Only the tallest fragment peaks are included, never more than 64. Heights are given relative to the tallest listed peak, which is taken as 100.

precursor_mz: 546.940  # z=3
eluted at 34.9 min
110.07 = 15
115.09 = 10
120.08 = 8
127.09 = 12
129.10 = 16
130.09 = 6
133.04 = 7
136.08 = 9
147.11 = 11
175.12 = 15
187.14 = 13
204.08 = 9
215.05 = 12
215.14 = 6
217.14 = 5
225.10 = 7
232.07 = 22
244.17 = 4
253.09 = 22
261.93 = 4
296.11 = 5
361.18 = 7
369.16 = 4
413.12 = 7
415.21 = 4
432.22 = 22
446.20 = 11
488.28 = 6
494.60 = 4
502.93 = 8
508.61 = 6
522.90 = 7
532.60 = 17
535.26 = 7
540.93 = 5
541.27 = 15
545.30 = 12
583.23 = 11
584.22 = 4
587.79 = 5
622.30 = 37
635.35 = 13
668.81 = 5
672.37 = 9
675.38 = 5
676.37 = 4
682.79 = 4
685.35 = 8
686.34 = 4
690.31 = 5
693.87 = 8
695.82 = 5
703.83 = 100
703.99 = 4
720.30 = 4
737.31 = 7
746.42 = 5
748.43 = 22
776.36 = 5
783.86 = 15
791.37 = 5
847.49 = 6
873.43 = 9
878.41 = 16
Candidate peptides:
* DHC(cam)VAHK(carb)LFNNLK - 85%
Formula: C71H111N23O20S
Calculated mass: 1637.8096 Da
Backbone bonds with an ion: 9 of 12
Order not fixed by the main ion series: D1-H2, V4-A5
Peak annotations: 110.07 -> imm(H) | 120.08 -> imm(F) | 129.10 -> y1-H2O | 130.09 -> y1-NH3 | 133.04 -> imm(C(cam)) | 147.11 -> y1 | 225.10 -> a2 | 253.09 -> b2 | 413.12 -> b3 | 446.20 -> b7 2+ | 488.28 -> y4 | 540.93 -> p-H2O 3+ | 541.27 -> p-NH3 3+ | 583.23 -> b5 | 635.35 -> y5 | 685.35 -> y11-NH3 2+ | 690.31 -> b11 2+ | 693.87 -> y11 2+ | 720.30 -> b6 | 748.43 -> y6

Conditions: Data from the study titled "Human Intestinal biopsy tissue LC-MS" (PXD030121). Biological source: Homo sapiens. The sample: material: colon biopsy tissue; clinical group: severe ulcerative colitis; treatment: none (no infliximab history). Cleavage enzyme: trypsin. Peptides were fragmented with HCD and the spectra were recorded on Orbitrap Exploris 480.